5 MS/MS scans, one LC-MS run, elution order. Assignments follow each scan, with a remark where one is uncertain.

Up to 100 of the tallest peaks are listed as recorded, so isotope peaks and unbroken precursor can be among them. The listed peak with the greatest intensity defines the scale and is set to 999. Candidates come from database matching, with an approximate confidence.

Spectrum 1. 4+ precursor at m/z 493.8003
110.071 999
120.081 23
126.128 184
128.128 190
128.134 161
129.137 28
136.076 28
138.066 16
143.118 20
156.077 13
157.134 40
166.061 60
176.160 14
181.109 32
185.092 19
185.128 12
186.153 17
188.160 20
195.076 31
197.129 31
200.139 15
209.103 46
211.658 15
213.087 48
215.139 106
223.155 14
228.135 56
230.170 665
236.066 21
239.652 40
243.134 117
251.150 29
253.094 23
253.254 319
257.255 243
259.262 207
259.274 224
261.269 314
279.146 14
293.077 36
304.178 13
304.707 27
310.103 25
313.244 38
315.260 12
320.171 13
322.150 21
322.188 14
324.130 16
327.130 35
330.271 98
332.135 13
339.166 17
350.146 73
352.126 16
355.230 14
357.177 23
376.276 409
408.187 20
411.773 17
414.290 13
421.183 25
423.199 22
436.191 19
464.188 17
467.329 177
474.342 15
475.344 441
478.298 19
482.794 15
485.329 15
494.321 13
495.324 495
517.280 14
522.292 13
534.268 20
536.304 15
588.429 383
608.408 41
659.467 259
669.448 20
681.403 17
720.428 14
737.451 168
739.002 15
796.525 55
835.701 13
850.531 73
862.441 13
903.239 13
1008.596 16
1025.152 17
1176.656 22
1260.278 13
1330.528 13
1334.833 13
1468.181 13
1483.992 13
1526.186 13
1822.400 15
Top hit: (+229.16)-KHLEINPDHAIVK(+229.16)
P(correct): 0.90
Also possible: K(+229.16)HLEINPDHAIVK(+229.16) 0.05
The peaks do not settle the modification site.
Error: +2.5 ppm
Matched intensity: 66%
Neutral mass: 1971.172 Da
Residues whose order the peaks leave open: K1-L3, P7-D8
Ions assigned, assuming the first:
110.071,Imm-H
126.128,reporter
128.128,reporter
128.134,reporter
129.137,reporter
157.134,internal AI-28
181.109,internal HA-28
185.092,internal PD-28
185.128,internal AI
200.139,internal IN-28
209.103,internal HA
213.087,internal PD
215.139,internal LE-28
223.155,internal HL-28
228.135,internal IN
230.170,whole tag
239.652,b2-17^2
243.134,internal LE
251.150,internal HL
253.094,internal DH
304.707,b3^2
322.188,internal HAI
324.130,internal DHA
327.130,internal NPD
330.271,a1
339.166,internal EIN-18
350.146,internal PDH
357.177,internal EIN
376.276,y1
421.183,internal PDHA
464.188,internal NPDH
467.329,a2
475.344,y2
478.298,b2-17
482.794,b6^2
534.268,internal PDHAI
588.429,y3
608.408,b3
659.467,y4
720.428,b4-17
737.451,b4
796.525,y5
850.531,b5
1008.596,y7
1176.656,b8

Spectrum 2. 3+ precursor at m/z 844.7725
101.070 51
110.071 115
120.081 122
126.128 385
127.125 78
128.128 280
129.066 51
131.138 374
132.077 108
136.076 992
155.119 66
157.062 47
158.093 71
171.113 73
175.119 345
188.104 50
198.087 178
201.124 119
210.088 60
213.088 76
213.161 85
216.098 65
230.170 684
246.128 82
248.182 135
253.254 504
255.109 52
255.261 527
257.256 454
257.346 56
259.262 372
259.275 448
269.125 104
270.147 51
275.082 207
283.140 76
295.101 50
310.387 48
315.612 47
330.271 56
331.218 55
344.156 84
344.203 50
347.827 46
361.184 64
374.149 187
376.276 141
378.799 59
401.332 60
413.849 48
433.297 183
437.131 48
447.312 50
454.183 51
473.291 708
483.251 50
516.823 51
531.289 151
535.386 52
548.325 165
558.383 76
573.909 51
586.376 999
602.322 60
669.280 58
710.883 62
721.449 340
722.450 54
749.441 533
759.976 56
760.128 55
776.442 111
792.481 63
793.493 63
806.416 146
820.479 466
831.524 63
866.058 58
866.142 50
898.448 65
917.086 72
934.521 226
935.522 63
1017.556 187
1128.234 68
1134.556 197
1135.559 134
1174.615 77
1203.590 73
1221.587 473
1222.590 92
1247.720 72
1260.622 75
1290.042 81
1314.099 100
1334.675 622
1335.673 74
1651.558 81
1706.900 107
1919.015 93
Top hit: K(+229.16)DLYANTVLSGGSTM(+15.99)FAGIADR
P(correct): 0.90
Error: +2.5 ppm
Matched intensity: 55%
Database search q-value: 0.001
Source protein: Actin beta/gamma 1 (MGAL_10B046341, A0A8B6ERS1)
Neutral mass: 2531.296 Da
Residues whose order the peaks leave open: K1-D2, T7-L9, S10-F16, G18-I19, A20-D21
Ions assigned:
120.081,Imm-F
126.128,reporter
127.125,reporter
128.128,reporter
131.138,reporter
136.076,Imm-Y
158.093,y1-17
175.119,y1
230.170,whole tag
330.271,a1
344.156,y3-17
361.184,y3
473.291,b2
531.289,y5
558.383,a3
586.376,b3
602.322,y6
721.449,a4
722.450,a4 M+1
749.441,b4
792.481,a5
820.479,b5
934.521,b6
935.522,b6 M+1
1017.556,b7-18
1134.556,y12-64
1135.559,y12-64 M+1
1221.587,y13-64
1222.590,y13-64 M+1
1247.720,b9
1334.675,y14-64
1335.673,y14-64 M+1

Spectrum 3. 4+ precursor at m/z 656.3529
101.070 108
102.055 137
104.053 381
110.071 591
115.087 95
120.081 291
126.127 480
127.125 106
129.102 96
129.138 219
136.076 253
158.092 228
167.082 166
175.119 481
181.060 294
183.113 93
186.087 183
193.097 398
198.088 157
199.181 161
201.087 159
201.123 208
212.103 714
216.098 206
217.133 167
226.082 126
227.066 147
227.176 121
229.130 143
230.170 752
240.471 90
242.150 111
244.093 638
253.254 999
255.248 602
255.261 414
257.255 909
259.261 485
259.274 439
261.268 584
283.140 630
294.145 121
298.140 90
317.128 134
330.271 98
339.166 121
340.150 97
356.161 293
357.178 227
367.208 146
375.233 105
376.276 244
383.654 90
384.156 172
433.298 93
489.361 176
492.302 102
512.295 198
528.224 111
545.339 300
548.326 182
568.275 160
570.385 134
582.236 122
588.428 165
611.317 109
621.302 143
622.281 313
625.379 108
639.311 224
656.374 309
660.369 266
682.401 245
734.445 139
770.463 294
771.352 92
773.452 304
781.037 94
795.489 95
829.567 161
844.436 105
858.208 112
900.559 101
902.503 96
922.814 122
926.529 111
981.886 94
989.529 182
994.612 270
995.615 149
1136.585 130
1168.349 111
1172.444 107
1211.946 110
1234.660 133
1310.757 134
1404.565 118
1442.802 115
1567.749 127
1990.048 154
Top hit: QDLPNAMNAAEVTDK(+229.16)LGLHSLR
P(correct): 0.99
Error: +1.0 ppm
Matched intensity: 34%
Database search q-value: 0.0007
Source protein: ADP-ribosylation factor (MGAL_10B071477, A0A8B6D2T4)
Neutral mass: 2621.382 Da
Residues whose order the peaks leave open: Q1-D2, P4-N5, M7-E11, V12-K15, S20-L21
Ions assigned:
101.070,a1
102.055,Imm-E
104.053,Imm-M
110.071,Imm-H
126.127,reporter
127.125,reporter
129.138,reporter
158.092,y1-17
175.119,y1
216.098,a2
226.082,b2-18
227.066,b2-17
230.170,whole tag
244.093,b2
283.140,internal PNA
317.128,internal NAM
339.166,b3-18
340.150,b3-17
357.178,b3
375.233,y3
512.295,y4
528.224,internal PNAMN
568.275,b5
611.317,a6
621.302,b6-18
622.281,b6-17
625.379,y5
639.311,b6
682.401,y6
734.445,y11^2
795.489,y7

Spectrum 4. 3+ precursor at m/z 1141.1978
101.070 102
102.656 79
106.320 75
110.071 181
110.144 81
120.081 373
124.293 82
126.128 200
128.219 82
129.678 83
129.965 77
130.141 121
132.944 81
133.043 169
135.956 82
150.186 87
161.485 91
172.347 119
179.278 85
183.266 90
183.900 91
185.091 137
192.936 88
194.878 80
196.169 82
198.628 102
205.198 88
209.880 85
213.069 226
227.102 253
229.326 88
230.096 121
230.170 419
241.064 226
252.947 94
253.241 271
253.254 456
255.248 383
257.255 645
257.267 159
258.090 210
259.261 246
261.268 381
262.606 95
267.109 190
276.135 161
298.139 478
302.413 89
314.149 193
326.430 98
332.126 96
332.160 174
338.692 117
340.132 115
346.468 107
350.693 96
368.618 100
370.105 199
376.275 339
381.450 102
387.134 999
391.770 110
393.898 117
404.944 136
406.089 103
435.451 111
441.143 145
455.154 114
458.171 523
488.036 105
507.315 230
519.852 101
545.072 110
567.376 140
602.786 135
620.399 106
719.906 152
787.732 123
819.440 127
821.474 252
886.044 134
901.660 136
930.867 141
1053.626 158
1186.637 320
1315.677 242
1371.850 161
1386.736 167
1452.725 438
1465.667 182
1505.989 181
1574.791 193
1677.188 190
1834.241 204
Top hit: C(+57.02)PEAMFQPSFLGM(+15.99)ESAGLHETTYNSIMK(+229.16)
P(correct): 0.65
Also possible: C(+57.02)PEAM(+15.99)FQPSFLGMESAGLHETTYNSIMK(+229.16) 0.20
The peaks do not settle the modification site.
Source protein: Actin beta/gamma 1 (MGAL_10B046341, A0A8B6ERS1)
Neutral mass: 3420.572 Da
Ions assigned, assuming the first:
101.070,Imm-Q
110.071,Imm-H
120.081,Imm-F
126.128,reporter
130.141,reporter
133.043,a1
230.096,a2
230.170,whole tag
258.090,b2
298.139,internal PEA
314.149,internal PSF-18
332.126,internal EAM
332.160,internal PSF
376.275,y1
387.134,b3
458.171,b4
507.315,y2
620.399,y3
821.474,y5
1186.637,y8
1315.677,y9
1452.725,y10

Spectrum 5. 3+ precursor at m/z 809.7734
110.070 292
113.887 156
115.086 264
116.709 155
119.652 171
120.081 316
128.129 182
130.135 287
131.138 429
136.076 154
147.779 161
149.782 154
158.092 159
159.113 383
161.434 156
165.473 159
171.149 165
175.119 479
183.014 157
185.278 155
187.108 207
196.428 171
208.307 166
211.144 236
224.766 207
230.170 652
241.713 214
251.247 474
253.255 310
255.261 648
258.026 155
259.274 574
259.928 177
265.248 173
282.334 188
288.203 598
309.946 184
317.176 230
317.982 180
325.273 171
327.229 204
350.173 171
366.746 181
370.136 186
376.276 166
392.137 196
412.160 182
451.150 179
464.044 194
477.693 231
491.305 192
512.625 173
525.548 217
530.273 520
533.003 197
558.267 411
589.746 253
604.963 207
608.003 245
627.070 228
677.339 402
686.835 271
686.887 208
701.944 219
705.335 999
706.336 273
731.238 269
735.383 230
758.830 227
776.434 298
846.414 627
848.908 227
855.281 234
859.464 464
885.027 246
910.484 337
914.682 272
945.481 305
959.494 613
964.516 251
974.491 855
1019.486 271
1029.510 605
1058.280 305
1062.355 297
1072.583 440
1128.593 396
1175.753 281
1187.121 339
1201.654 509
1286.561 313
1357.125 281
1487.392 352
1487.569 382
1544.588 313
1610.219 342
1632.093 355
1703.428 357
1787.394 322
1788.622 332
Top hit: SVYAHFPINVVLLDNGTAVEIR
P(correct): 0.90
Error: +1.1 ppm
Matched intensity: 29%
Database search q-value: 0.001
Source protein: Large ribosomal subunit protein uL6 (MGAL_10B005528, A0A8B6D5A0)
Neutral mass: 2426.298 Da
Residues whose order the peaks leave open: S1-V2, A4-H5, P7-N9, V11-L13, N15-E20
Ions assigned:
110.070,Imm-H
120.081,Imm-F
128.129,reporter
130.135,reporter
131.138,reporter
136.076,Imm-Y
158.092,y1-17
159.113,a2
175.119,y1
187.108,b2
288.203,y2
350.173,b3
530.273,a5
558.267,b5
677.339,a6
705.335,b6
706.336,b6 M+1
859.464,y8
974.491,y9
1029.510,b9
1128.593,b10

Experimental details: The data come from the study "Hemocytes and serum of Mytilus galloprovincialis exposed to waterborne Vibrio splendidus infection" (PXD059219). The biological source of the sample is Mytilus galloprovincialis. The sample: run type: fraction series; material: hemocytes; tmt mix: 5 control and 5 Vibrio splendidus infected pools; fraction: high pH fraction 5. The digesting enzyme was trypsin. Data acquired on LTQ Orbitrap Elite.